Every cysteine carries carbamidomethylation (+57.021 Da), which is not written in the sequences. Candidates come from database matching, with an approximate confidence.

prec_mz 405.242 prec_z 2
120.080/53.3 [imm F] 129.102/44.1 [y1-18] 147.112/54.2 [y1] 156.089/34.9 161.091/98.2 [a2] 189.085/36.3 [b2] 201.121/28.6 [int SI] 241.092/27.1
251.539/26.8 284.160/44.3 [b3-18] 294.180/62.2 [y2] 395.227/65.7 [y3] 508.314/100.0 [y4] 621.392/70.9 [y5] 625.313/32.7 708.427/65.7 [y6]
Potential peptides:
- TSILTFK, probability 99%
Formula: C38H64N8O11 | Calculated monoisotopic mass: 808.4695 Da | Protein: Serine/threonine-protein kinase RIO1 (riok-1, O44959) | Position in protein: 173-179 | Observed mass: 808.469 Da | Residues whose order the peaks leave open: none

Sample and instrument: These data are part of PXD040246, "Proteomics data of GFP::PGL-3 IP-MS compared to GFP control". This sample is of Caenorhabditis elegans origin. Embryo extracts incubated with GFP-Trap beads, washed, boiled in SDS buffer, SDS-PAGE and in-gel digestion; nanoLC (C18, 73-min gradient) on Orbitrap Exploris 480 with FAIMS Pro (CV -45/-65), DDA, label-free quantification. Experimental condition: material: embryos; treatment: heat stress (26 °C); extract: GFP-Trap immunoprecipitation. Digest: trypsin. Spectra were recorded on Orbitrap Exploris 480 using HCD fragmentation.